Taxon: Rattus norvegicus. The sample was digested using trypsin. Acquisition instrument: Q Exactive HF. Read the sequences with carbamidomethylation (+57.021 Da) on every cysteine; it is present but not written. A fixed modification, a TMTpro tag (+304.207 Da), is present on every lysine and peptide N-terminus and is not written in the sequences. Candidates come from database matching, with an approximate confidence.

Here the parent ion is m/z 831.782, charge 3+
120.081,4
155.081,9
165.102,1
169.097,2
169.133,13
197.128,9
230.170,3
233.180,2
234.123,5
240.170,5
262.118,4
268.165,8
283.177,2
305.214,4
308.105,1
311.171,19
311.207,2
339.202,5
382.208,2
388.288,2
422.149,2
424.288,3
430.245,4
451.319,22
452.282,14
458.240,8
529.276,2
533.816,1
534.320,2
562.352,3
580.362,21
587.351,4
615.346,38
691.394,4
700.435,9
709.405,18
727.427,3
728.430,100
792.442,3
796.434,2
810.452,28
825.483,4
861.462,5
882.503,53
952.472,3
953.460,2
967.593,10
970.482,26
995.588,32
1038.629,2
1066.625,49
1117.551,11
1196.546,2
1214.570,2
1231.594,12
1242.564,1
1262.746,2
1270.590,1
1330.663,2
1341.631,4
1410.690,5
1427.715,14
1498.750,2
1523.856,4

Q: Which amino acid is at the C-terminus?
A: K (lysine).

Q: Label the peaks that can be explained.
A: y1 = 451.319, y2 = 580.362, y3 = 709.405, y4 = 810.452, y5 = 970.482, y6 = 1117.551, y7 = 1231.594, y8 = 1330.663, y9 = 1427.715, y10 = 1498.750, b1 = 452.282, b2 = 615.346, b3 = 728.430, b4 = 825.483, b5 = 882.503, b6 = 995.588, b7 = 1066.625, b9 = 1262.746, b11 = 1523.856, y2-18 = 562.352, y3-18 = 691.394, y4-18 = 792.442, y5-18 = 952.472, y5-17 = 953.460, y7-17 = 1214.570, y9-17 = 1410.690, a1 = 424.288, a2 = 587.351, a3 = 700.435, a6 = 967.593, a7 = 1038.629, int. PG = 155.081, int. AP = 169.097, int. PV-28 = 169.133, int. PV = 197.128, int. NF-28 = 234.123, int. NF = 262.118, int. LPG = 268.165, int. FC = 308.105, int. PVN = 311.171, int. PGLA = 339.202, int. APVN = 382.208, int. NFC = 422.149, int. PVNF = 458.240, immonium F = 120.081, cleaved tag = 305.214

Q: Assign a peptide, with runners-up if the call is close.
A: FYLPGLAPVNFCTEEK
Certainty: almost certain, 99%
Competing matches: none found